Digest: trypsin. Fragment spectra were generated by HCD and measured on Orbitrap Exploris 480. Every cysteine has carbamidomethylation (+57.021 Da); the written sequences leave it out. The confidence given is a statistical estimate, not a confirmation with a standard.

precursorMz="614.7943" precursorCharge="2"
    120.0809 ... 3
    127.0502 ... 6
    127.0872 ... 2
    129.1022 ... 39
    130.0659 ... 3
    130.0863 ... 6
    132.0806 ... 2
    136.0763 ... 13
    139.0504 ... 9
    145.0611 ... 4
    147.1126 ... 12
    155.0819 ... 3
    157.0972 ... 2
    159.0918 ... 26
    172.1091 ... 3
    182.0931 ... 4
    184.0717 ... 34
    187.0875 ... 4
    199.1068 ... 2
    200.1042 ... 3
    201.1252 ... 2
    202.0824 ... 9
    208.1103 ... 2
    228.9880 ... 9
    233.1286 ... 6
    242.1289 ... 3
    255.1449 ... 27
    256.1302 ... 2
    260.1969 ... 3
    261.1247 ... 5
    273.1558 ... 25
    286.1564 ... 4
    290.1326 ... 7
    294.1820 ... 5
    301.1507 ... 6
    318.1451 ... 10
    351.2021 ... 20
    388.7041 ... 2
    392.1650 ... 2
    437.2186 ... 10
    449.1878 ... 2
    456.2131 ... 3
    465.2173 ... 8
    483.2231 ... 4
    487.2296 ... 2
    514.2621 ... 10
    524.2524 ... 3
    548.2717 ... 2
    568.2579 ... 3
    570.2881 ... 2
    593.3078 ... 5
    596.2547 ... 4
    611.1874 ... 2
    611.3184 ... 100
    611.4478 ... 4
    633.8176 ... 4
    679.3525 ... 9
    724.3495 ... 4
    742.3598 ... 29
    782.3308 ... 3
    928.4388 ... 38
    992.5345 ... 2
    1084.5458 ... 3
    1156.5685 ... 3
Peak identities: 147.1126 -> y1 +K, 294.1820 -> y2 +F, 351.2021 -> y3 +G, 514.2621 -> y4 +Y, 611.3184 -> y5 +P, 742.3598 -> y6 +M, 928.4388 -> y7 +W, 145.0611 -> b2 +GS, 202.0824 -> b3 +G, 301.1507 -> b4 +V, 487.2296 -> b5 +W, 129.1022 -> y1-H2O, 130.0863 -> y1-NH3, 456.2131 -> y7-NH3 2+, 127.0502 -> b2-H2O, 184.0717 -> b3-H2O, 273.1558 -> a4, 157.0972 -> internal-GV, 233.1286 -> internal-PY-CO, 261.1247 -> internal-PY, 286.1564 -> internal-VW, 318.1451 -> internal-PYG, 392.1650 -> internal-MPY, 449.1878 -> internal-MPYG, 120.0809 -> Imm-F, 136.0763 -> Imm-Y, 159.0918 -> Imm-W
Match: GSGVWMPYGFK (confidence 99%)
Modified residues: none
Calculated mass: 1227.5747 Da
Cleavages seen: 9 of 10
Observed mass: 1227.574 Da
Residues whose order the peaks leave open: G1-S2